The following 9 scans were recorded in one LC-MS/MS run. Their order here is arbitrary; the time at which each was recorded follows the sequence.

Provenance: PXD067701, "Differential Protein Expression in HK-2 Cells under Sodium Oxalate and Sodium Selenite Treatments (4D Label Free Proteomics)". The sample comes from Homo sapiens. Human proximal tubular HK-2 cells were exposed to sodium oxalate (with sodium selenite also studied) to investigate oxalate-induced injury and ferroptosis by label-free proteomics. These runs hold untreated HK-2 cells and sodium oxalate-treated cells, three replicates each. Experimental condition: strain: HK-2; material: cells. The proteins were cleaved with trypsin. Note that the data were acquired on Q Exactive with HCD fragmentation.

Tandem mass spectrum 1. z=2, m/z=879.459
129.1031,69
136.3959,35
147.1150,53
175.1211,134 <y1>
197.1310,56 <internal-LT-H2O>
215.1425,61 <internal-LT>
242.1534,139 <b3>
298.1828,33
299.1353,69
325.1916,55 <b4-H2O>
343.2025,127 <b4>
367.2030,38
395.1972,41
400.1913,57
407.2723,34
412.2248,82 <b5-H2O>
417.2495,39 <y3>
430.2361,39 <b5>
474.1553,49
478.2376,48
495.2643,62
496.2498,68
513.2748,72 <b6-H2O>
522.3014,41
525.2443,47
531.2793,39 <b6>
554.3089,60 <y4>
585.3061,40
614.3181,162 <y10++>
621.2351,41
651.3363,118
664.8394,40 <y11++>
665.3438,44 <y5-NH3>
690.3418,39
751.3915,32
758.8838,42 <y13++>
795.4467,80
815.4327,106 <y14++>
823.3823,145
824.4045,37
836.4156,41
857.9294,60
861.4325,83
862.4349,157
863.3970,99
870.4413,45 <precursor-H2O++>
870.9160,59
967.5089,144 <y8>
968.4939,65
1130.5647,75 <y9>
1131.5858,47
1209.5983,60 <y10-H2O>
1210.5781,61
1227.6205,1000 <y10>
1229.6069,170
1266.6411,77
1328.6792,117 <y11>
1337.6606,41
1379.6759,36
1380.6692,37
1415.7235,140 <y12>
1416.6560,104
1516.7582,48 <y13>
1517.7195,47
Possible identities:
1. GALTSTPYSPTQHLER - 98%
RT: 22.4 min

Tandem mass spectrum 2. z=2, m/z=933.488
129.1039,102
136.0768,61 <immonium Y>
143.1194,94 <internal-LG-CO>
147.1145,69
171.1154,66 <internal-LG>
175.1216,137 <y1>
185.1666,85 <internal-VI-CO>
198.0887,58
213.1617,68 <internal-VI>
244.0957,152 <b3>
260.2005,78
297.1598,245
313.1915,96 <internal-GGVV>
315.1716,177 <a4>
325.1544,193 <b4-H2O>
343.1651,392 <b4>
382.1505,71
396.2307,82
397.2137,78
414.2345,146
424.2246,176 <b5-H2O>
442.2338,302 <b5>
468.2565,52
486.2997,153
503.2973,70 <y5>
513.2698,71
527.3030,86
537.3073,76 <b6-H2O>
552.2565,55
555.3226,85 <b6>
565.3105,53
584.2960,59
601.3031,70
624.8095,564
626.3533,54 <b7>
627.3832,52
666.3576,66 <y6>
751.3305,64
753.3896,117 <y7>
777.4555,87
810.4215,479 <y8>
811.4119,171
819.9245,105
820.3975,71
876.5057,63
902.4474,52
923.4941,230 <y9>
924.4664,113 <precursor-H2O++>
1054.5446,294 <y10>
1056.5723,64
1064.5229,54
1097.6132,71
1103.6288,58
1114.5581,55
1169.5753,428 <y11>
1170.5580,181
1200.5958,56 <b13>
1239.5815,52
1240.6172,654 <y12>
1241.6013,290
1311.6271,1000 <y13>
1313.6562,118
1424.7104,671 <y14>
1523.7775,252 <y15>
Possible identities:
1. EGGVVIAADMLGSYGSLAR - 99%
RT: 109.6 min

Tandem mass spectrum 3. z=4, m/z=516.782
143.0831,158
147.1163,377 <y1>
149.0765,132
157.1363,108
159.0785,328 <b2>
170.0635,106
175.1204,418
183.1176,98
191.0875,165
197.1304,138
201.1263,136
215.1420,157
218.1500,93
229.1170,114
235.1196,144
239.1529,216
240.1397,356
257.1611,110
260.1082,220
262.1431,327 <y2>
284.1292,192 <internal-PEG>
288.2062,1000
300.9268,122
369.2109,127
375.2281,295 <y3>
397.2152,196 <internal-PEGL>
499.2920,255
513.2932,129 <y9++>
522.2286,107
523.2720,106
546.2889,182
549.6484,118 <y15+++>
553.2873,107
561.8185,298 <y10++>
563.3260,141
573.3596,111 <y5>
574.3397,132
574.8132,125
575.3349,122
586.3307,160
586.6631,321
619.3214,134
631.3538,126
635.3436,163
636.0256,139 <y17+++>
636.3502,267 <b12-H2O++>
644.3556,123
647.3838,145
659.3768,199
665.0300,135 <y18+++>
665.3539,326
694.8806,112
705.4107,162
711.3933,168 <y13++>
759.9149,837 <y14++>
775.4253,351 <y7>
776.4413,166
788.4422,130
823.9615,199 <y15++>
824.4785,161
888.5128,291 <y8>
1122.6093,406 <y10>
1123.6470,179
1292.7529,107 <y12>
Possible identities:
1. ASMQKPEGLPHISDVVLDK - 99%
RT: 48.3 min

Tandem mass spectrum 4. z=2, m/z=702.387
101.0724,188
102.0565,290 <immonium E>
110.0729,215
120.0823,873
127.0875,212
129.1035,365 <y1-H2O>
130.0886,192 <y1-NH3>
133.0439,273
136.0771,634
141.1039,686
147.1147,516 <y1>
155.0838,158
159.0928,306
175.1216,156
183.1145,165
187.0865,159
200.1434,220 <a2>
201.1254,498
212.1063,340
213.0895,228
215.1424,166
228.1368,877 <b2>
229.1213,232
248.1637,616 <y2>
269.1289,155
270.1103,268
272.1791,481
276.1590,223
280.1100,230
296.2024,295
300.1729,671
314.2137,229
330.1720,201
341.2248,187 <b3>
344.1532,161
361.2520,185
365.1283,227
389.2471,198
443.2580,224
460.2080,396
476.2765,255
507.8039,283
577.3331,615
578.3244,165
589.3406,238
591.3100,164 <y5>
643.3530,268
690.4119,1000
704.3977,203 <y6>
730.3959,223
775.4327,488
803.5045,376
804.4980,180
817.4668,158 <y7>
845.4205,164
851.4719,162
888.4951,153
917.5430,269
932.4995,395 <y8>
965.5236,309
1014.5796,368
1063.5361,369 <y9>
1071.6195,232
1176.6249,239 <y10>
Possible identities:
1. INLMDILEVDTK - 99%
RT: 135.6 min

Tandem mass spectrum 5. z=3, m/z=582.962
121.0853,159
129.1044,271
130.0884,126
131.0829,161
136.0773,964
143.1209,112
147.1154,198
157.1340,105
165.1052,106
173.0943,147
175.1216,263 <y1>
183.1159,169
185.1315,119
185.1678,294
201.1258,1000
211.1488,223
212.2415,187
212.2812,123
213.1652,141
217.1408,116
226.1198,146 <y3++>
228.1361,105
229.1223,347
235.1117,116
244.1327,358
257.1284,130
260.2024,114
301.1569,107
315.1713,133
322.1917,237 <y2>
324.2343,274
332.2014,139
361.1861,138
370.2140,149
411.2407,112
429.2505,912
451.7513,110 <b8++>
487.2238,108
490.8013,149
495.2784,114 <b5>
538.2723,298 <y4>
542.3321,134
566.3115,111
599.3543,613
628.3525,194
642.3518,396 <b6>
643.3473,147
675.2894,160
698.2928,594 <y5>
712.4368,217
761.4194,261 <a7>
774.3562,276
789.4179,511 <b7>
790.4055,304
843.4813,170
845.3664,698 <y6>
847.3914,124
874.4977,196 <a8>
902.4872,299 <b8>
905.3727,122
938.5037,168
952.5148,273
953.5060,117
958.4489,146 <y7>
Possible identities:
1. RPPSGFFLFC[Carbamidomethyl]SEFR - 99%
RT: 93.8 min

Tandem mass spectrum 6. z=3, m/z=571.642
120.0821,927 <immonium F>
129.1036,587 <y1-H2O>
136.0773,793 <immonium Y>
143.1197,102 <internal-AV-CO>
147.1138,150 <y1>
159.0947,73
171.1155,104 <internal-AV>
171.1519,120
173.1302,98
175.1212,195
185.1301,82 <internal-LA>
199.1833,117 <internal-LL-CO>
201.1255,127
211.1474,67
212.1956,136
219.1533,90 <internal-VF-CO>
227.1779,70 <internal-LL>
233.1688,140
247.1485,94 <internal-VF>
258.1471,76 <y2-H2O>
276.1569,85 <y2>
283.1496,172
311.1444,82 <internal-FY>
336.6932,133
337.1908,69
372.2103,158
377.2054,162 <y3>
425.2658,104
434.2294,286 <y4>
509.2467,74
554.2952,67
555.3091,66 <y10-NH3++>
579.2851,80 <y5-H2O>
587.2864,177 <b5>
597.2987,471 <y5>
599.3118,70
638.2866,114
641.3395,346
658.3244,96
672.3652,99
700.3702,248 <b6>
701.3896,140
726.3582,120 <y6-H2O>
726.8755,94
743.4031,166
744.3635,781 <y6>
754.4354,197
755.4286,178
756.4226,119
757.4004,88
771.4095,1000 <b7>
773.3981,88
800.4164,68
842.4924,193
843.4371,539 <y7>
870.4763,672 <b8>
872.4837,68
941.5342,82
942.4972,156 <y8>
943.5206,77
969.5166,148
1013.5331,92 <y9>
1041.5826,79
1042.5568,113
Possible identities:
1. SDRDLLAVVFYGTEK - 99%
RT: 96.8 min

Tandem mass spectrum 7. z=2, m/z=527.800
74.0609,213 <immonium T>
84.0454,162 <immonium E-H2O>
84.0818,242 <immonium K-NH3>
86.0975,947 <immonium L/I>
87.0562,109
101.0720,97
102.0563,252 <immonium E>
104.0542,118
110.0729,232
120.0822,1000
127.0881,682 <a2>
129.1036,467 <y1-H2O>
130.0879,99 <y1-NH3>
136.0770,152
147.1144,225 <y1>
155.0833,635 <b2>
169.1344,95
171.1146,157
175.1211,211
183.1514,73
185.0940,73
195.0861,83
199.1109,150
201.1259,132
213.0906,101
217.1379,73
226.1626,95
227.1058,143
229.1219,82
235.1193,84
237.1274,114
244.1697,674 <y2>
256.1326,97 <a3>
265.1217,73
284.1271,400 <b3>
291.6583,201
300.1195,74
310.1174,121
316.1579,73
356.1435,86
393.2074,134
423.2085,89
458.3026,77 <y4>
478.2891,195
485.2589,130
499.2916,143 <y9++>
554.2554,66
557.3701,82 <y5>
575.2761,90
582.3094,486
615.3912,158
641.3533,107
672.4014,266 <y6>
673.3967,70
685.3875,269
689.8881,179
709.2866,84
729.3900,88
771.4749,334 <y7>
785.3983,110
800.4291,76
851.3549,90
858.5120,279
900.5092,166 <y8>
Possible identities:
1. GPEVDVTLPK - 99%
RT: 35.1 min

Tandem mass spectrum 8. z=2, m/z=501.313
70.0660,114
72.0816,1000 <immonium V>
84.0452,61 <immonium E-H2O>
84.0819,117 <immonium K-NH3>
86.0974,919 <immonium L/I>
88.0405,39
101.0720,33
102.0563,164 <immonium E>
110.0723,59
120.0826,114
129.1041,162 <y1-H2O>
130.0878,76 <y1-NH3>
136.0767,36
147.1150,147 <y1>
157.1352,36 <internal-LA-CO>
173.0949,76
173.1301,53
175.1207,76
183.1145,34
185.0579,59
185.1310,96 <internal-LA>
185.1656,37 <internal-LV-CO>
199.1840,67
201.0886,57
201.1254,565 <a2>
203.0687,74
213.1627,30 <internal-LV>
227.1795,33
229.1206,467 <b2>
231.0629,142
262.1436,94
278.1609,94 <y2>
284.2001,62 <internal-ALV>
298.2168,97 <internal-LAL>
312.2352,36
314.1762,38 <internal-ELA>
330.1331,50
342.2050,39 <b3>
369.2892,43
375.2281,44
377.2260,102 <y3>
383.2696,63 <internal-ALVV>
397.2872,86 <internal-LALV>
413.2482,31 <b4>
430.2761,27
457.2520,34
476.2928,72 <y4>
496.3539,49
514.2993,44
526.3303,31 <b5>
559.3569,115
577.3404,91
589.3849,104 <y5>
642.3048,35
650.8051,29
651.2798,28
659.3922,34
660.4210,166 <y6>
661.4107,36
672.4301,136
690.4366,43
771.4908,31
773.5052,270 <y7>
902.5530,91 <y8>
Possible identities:
1. VELALVVMK - 99%
RT: 76.4 min

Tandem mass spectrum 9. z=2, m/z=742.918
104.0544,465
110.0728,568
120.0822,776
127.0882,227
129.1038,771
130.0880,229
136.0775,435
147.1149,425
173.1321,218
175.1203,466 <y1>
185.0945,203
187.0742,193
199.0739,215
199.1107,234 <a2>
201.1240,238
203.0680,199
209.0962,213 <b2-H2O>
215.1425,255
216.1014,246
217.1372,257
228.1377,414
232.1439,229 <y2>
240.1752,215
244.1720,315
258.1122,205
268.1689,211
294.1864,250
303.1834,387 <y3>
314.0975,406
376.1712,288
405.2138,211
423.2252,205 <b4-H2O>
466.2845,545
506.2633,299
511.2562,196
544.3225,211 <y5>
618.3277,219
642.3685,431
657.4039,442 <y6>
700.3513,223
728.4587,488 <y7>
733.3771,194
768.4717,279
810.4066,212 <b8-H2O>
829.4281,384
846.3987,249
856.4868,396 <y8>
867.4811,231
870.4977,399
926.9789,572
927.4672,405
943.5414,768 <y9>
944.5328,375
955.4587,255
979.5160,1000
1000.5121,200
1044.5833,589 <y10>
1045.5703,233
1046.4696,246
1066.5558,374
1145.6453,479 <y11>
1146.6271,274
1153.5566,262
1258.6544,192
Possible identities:
1. EPITTSQALQIAGR - 99%
RT: 40.7 min